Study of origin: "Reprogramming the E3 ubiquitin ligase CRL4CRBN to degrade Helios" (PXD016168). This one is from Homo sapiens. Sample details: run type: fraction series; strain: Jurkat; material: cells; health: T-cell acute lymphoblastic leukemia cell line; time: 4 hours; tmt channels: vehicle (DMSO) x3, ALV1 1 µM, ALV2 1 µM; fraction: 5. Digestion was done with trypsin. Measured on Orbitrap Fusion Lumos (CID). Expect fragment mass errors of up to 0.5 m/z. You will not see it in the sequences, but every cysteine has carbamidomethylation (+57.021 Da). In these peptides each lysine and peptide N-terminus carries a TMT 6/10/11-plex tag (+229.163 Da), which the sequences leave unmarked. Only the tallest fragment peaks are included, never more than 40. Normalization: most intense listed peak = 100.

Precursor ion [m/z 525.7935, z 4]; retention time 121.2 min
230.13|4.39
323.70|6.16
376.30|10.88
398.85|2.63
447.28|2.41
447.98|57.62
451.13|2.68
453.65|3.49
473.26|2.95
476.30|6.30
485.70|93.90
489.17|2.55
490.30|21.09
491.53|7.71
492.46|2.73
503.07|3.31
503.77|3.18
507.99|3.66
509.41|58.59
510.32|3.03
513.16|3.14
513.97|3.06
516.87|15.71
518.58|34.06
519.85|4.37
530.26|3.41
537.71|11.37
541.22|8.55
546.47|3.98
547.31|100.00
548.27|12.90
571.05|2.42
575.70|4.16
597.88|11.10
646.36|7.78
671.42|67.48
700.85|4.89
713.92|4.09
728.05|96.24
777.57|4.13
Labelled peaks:
| m/z | ion |
|---|---|
| 547.31 | y3 |
| 728.05 | b11++ |
| 671.42 | b10++ |
| 490.30 | y2 |
| 548.27 | y3 isotope |
| 597.88 | b9++ |
| 376.30 | y1 |
| 541.22 | b8++ |
| 646.36 | y4 |
| 777.57 | b12++ |
| 530.26 | y3-NH3 |
| 473.26 | y2-NH3 |
Ranked matches: {"DHADSNIVIM(+15.99)LVGNK": "99%"}
Modifications: oxidation on M10 | Elemental formula: C85[13C]8H156N22[15N]2O28S | Calculated monoisotopic mass: 2099.1451 Da | Precursor error: -0.1 ppm | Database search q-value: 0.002 | Stretches of unproven order: D1-V8